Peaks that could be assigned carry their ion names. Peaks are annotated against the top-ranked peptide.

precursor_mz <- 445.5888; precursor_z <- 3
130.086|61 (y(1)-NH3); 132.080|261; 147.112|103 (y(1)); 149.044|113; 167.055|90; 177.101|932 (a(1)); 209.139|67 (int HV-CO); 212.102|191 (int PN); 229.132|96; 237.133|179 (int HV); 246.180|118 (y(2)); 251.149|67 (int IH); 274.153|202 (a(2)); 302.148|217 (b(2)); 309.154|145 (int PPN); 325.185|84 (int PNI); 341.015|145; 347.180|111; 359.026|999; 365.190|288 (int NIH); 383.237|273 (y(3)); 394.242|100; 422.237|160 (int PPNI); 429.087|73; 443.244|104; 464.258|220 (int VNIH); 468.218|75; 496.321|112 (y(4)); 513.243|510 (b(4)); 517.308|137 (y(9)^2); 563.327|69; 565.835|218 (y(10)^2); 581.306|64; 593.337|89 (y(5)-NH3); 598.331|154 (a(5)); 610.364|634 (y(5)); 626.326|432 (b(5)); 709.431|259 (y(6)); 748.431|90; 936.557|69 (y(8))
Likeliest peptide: [+57.0215]-FPPNIVNIHVK
Certainty: probable
Alternatives: none close
Modifications: carbamidomethylation on the N-terminus; Formula: C63H99N17O15; Calculated monoisotopic mass: 1333.7507 Da; Mass error: -4.6 ppm; Intensity explained: 71%; Protein match: Latent-transforming growth factor beta-binding protein 1 (LTBP1, Q14766); Protein positions: 478-488; Taxon: Homo sapiens; Observed mass: 1333.745 Da

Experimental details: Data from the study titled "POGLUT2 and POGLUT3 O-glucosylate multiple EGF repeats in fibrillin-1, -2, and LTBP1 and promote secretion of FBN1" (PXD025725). This sample is of Homo sapiens origin. The protease here was trypsin. For these measurements the instrument was Q Exactive and fragmentation was done by HCD.